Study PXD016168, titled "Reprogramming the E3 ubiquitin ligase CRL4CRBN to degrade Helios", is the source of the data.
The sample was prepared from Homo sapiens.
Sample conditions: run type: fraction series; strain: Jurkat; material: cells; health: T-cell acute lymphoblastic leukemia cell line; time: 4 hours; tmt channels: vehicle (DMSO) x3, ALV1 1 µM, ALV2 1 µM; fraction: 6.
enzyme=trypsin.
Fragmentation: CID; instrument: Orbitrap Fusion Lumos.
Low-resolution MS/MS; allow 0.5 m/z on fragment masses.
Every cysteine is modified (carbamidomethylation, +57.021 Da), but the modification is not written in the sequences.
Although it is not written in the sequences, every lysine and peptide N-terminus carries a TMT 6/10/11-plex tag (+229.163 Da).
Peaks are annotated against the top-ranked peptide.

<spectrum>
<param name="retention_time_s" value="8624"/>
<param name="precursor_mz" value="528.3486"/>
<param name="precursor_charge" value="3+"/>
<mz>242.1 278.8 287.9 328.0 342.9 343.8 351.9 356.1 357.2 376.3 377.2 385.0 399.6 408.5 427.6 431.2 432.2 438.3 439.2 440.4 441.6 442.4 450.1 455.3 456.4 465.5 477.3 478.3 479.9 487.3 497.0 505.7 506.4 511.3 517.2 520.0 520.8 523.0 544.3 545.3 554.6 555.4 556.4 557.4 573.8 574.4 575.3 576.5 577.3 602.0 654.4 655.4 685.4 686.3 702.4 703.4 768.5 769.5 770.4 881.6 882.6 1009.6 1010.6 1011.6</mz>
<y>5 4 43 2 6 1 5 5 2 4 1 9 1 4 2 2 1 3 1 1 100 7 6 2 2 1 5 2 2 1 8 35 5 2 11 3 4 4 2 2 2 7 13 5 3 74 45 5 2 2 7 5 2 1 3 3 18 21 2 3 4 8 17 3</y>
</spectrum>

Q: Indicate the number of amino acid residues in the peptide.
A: Its length is 10 residues.

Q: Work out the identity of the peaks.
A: y1 +K (376.3) | y2 +T (477.3) | y3 +P (574.4) | y3(2+) (287.9) | y4 +Q (702.4) | y5(2+) +L (408.5) | b3 +LVI (555.4) | b4 +V (654.4) | b5 +N (768.5) | b5(2+) (385.0) | b6 +L (881.6) | b6(2+) (441.6) | b7 +Q (1009.6) | b7(2+) (505.7) | y3-H2O (556.4) | y7-H2O (1010.6) | y1 iso1 (377.2) | y2 iso1 (478.3)

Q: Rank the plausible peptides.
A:
* LVIVNLQPTK, very strong, 99%

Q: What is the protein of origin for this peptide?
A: NAD-dependent protein deacylase sirtuin-6 (SIRT6, Q8N6T7), residues 236 to 245.